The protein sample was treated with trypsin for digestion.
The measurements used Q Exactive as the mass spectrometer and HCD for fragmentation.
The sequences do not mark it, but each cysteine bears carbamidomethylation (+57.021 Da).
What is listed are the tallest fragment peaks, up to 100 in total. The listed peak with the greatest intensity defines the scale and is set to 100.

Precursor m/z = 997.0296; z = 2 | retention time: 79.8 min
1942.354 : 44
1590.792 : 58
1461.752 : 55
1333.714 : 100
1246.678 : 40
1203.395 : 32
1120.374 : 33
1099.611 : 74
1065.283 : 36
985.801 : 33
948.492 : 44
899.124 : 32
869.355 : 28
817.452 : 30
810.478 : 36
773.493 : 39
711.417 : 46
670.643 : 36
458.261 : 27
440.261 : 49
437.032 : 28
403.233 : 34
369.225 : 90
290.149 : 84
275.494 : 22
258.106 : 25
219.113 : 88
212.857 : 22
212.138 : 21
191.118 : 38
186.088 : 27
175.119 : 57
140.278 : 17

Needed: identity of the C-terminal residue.
R = arginine.

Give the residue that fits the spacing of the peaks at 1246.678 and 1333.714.
With a residue mass of 87.032, serine (S) matches the gap of 87.036.

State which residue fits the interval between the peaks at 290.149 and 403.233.
The residue mass of leucine or isoleucine (L/I) is 113.084, which matches the gap of 113.084.

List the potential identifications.
AFALEQSFTSTVASLAPPR
ID confidence: fairly confident, 90%

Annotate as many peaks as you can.
175.12 -> y1 | 191.12 -> a2 | 219.11 -> b2 | 290.15 -> b3 | 369.23 -> y3 | 403.23 -> b4 | 440.26 -> y4 | 711.42 -> y7 | 810.48 -> y8 | 1099.61 -> y11 | 1246.68 -> y12 | 1333.71 -> y13